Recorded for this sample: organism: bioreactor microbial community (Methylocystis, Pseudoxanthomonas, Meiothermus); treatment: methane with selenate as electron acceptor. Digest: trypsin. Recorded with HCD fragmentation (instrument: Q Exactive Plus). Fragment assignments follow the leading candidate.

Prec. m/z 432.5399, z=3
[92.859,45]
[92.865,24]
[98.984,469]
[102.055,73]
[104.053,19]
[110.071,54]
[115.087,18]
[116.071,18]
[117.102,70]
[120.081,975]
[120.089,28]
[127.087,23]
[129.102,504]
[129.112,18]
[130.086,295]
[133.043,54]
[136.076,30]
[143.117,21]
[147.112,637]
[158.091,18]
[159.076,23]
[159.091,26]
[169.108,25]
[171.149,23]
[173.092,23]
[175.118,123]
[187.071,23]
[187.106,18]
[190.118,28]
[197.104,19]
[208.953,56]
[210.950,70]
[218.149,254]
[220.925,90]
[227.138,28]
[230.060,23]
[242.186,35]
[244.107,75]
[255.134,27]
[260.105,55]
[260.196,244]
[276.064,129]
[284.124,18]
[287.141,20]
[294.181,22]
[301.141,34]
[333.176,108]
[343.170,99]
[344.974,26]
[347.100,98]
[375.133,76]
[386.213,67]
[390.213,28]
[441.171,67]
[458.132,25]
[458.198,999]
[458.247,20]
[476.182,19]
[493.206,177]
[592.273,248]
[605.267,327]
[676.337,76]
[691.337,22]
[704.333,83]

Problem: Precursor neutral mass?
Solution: From (m/z − 1.00728) × 3 we get 1294.598 Da.

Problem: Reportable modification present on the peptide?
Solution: Yes. What should be reported: carbamidomethylation on C8.

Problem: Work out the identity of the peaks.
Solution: 147.112 is y1 +K, 218.149 is y2 +A, 333.176 is y3 +D, 493.206 is y4 +C(cam), 592.273 is y5 +V, 691.337 is y6 +V, 343.170 is b3 +RGE, 458.198 is b4 +D, 605.267 is b5 +F, 704.333 is b6 +V, 129.102 is y1-H2O, 130.086 is y1-NH3, 476.182 is y4-NH3, 197.104 is b2-NH3, 441.171 is b4-NH3, 129.112 is a1, 676.337 is a6, 159.076 is internal GE-CO, 187.071 is internal GE, 260.105 is internal VC(cam), 276.064 is internal C(cam)D, 347.100 is internal C(cam)DA, 375.133 is internal VC(cam)D, 102.055 is imm(E), 120.081 is imm(F), 133.043 is imm(C(cam))

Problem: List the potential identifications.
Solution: RGEDFVVC(cam)DAK - 0.99

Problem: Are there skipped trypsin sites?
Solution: After R1; 1 in total.